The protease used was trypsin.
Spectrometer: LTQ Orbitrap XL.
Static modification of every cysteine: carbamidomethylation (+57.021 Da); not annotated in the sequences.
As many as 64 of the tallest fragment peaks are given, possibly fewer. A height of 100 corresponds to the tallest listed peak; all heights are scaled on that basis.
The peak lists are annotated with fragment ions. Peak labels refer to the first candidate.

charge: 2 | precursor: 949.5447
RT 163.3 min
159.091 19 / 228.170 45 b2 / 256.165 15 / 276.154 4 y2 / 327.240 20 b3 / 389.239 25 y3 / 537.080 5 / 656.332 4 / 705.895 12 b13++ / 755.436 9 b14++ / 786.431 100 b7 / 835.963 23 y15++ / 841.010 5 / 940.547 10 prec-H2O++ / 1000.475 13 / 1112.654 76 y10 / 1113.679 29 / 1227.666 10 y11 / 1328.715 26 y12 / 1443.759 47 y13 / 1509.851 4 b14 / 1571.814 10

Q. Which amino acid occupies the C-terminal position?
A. Lysine, K.

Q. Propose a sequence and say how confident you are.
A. VKVKDTDPTILEAVLEK
P(correct): 99%
Competing matches: n/a